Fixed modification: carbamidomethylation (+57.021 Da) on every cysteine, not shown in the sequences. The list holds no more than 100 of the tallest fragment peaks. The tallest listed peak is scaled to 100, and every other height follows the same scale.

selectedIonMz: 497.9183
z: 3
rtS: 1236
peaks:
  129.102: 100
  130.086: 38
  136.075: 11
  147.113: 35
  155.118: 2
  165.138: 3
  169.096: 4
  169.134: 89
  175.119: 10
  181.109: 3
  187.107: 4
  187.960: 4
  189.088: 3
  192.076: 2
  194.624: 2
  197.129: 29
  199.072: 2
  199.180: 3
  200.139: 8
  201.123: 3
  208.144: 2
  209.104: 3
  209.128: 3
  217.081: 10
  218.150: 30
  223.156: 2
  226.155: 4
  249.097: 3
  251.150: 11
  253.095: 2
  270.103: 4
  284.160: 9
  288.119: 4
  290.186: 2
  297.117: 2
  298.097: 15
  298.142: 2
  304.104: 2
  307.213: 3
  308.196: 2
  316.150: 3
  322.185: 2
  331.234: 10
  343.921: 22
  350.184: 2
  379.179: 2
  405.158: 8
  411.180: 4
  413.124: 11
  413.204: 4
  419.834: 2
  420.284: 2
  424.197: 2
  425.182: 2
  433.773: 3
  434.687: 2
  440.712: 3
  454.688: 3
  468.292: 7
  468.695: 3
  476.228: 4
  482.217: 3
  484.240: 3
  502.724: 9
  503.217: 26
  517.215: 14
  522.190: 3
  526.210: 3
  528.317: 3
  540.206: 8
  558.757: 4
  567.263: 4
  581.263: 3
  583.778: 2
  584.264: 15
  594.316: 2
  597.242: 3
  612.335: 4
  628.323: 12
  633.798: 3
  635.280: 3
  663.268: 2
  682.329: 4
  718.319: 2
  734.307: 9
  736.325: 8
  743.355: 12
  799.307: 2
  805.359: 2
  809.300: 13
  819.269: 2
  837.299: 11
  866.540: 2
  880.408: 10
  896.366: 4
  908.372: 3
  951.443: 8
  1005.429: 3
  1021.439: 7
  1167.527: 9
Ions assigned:
147.113	y1
218.150	y2
331.234	y3
468.292	y4
628.323	y5
743.355	y6
880.408	y7
440.712	y7 2+
951.443	y8
476.228	y8 2+
1167.527	y10
584.264	y10 2+
633.798	y11 2+
682.329	y12 2+
226.155	b2
612.335	b6
581.263	b10 2+
129.102	y1-H2O
130.086	y1-NH3
200.139	y2-H2O
201.123	y2-NH3
208.144	b2-H2O
209.128	b2-NH3
307.213	b3-H2O
308.196	b3-NH3
594.316	b6-H2O
424.197	b8-NH3 2+
284.160	internal PVS
288.119	internal SEA
298.142	internal VSE-H2O
316.150	internal VSE
322.185	internal HLA
411.180	internal CHL
413.124	internal HN(+0.98)C
413.204	internal PVSE
482.217	internal CHLA
484.240	internal PVSEA
526.210	internal N(+0.98)CHL
Best hit: KPVSEAHN(+0.98)CHLAK
Probability: 0.99
Other candidates: none in contention
Modifications: deamidation on N8; Molecular formula: C63H102N20O20S; Monoisotopic mass: 1490.7300 Da; Intensity explained: 47%; Order not fixed by the main ion series: S4-E5

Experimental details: Digest: trypsin. The peptides were measured on Q Exactive.